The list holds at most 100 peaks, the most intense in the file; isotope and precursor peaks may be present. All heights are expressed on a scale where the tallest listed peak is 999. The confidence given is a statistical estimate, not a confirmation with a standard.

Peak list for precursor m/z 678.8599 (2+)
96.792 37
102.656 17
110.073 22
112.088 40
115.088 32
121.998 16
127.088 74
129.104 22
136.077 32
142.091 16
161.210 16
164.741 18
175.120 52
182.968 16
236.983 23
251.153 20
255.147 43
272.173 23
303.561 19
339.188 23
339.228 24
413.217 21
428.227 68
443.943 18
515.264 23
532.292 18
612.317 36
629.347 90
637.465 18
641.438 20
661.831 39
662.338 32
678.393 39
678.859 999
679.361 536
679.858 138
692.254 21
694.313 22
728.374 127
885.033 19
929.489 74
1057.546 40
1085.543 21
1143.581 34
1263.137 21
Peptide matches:
- [Carbamidomethyl]-RVDSVNPPYPR, fairly high
Mods: carbamidomethylation on the N-terminus | Calculated monoisotopic mass: 1355.6946 Da | Intensity explained: 79% | Backbone bonds with an ion: 7 of 10 | Protein match: Vitronectin (Vtn, P29788) | Position in protein: 454-464 | Protein's organism: Mus musculus
Peak assignments: prec^2+ = 678.859; prec^2+ isotope = 679.361; prec^2+ 2nd isotope = 679.858; b6 = 728.374; y5 = 629.347; y8 = 929.489; b3 = 428.227; y1 = 175.120; y2-NH3 = 255.147; a9 = 1057.546; immonium R-NH3 = 112.088; y5-NH3 = 612.317; y10 = 1143.581; immonium Y = 136.077; y2 = 272.173; b4 = 515.264; b9 = 1085.543; b7^2+ = 413.217; y4 = 532.292

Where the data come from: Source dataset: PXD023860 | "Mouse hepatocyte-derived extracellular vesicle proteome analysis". The sample is from Mus musculus. Conditions of this sample: strain: AML12; material: extracellular vesicles from hepatocyte conditioned medium; genotype: wild type; medium: serum-free medium; time: 48 h conditioning; extract: ultracentrifugation EV pellet. The peptides result from digestion with trypsin. Acquisition instrument: Q Exactive.